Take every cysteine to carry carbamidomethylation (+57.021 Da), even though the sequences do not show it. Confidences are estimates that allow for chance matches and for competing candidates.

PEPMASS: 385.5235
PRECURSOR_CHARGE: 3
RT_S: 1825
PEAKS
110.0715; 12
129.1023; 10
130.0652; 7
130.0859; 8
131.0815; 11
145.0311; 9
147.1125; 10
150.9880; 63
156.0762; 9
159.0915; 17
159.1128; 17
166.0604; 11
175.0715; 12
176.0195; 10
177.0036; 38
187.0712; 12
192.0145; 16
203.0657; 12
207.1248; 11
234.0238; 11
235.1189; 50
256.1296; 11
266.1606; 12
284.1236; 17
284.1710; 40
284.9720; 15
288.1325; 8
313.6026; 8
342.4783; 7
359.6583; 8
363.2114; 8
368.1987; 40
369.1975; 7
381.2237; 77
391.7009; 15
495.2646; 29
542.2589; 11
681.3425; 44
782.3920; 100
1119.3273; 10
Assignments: 147.1125 y1 +K; 284.1710 y2 +H; 381.2237 y3 +P; 495.2646 y4 +N; 681.3425 y5 +W; 782.3920 y6 +T; 391.7009 y6(2+); 542.2589 y9(2+) +N(deam)SV; 187.0712 b2 +AN(deam); 129.1023 y1-H2O; 130.0859 y1-NH3; 266.1606 y2-H2O; 363.2114 y3-H2O; 175.0715 internal-N(deam)S-CO; 203.0657 internal-N(deam)S; 207.1248 internal-PH-CO; 235.1189 internal-PH; 288.1325 internal-TW; 110.0715 imm H; 159.0915 imm W
ID: AN(deam)SVTWNPHK - firm
Formula: C51H75N15O16; Monoisotopic mass: 1153.5516 Da; Intensity explained: 61%; Backbone bonds with an ion: 8 of 9; Neutral mass: 1153.549 Da; Order taken from the database: S3-V4

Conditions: Sample source (organism): Homo sapiens. Proteins were subjected to digestion with trypsin. For these spectra the fragmentation method was HCD.